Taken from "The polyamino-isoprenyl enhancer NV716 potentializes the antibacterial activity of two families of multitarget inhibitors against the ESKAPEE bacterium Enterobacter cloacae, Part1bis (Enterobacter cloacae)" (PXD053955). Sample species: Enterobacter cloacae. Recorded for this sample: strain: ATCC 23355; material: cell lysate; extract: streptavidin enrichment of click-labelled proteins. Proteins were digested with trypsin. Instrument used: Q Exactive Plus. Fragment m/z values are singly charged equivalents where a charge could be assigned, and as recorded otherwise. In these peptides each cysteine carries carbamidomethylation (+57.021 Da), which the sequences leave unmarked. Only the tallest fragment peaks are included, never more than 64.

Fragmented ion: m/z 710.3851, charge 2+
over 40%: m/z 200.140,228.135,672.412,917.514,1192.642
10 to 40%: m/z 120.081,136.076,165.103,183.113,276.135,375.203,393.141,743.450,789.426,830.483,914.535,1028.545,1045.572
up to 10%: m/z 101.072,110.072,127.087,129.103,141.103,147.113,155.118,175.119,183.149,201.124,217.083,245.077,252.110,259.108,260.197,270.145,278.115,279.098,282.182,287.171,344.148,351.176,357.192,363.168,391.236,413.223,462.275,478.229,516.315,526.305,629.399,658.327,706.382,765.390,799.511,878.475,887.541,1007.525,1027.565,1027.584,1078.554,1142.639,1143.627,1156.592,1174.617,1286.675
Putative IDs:
1) NIFQSSAPLAMLK (0.99)
Chemical formula: C64H106N16O18S; Error: -2.5 ppm; Explained intensity: 66%; Neutral mass: 1418.756 Da
Peaks accounted for:
imm. Q: 101.07
imm. F: 120.08
y(1)-H2O: 129.10
y(1): 147.11
a(2): 200.14
b(2): 228.14
y(2): 260.20
int(FQ): 276.14
int(APL): 282.18
b(3)-H2O: 357.19
int(FQS): 363.17
b(3): 375.20
y(3): 391.24
int(PLAM): 413.22
y(4): 462.28
int(PLAML): 526.31
y(6): 672.41
y(7): 743.45
y(8): 830.48
y(9): 917.51
y(10)-H2O: 1027.57
y(10)-NH3: 1028.55
y(10): 1045.57
y(11): 1192.64